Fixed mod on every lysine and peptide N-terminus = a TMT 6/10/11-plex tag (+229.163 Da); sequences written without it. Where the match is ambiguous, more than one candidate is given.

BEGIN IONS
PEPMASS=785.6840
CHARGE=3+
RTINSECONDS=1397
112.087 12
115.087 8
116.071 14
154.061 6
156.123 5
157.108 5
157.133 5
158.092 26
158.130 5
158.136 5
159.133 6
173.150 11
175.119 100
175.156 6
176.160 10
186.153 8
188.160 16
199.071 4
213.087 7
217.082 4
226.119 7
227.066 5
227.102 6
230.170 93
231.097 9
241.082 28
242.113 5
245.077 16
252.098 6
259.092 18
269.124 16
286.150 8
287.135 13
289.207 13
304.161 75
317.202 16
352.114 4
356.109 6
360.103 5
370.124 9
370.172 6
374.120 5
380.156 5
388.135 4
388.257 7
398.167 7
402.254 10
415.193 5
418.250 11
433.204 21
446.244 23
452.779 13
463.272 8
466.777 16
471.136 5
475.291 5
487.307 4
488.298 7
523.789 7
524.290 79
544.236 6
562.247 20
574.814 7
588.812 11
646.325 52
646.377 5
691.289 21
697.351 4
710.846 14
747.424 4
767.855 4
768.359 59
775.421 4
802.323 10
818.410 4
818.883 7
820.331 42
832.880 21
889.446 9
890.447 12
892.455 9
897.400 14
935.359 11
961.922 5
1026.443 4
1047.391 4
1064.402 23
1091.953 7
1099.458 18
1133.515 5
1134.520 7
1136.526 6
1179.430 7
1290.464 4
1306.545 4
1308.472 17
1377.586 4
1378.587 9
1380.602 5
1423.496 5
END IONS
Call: SEKEDEDEDEEEEER (0.99)
PTMs: only the fixed ones; Chemical formula: C88[13C]8H149N21[15N]2O45; Calculated monoisotopic mass: 2354.0287 Da; Error: +0.6 ppm; Bond coverage: 14 of 14; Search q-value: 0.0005; Observed mass: 2354.030 Da; Residues whose order the peaks leave open: none
Marked peaks:
175.12: y1
230.17: tag ion
524.29: b5^2+
304.16: y2
768.36: b9^2+
646.33: b7^2+
820.33: y6
241.08: internal-EE-18
158.09: y1-17
1064.40: y8
446.24: b2
832.88: b10^2+
691.29: y5
433.20: y3
562.25: y4
259.09: internal-EE
1308.47: y10
245.08: internal-ED
466.78: b4^2+
317.20: b1
897.40: b11^2+
710.85: b8^2+
287.14: y2-17
289.21: a1
112.09: Imm-R-17
418.25: a2
935.36: y7
588.81: b6^2+
802.32: y6-18
402.25: b3^2+
370.12: internal-EEE-18
231.10: internal-EE-28
286.15: y2-18
1179.43: y9
356.11: internal-EDE-18
544.24: y4-18
227.07: internal-ED-18
415.19: y3-18
1423.50: y11
374.12: internal-EDE
360.10: internal-DED
157.11: y1-18
961.92: b12^2+
1290.46: y10-18
217.08: internal-ED-28
1026.44: b13^2+
388.14: internal-EEE
487.31: internal-EK

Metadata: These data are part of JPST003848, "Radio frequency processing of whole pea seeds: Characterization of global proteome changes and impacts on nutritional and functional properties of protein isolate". The sample material stems from Lathyrus oleraceus subsp. oleraceus. Cleavage enzyme: trypsin. The instrument in this experiment was Q Exactive; ions were fragmented by HCD.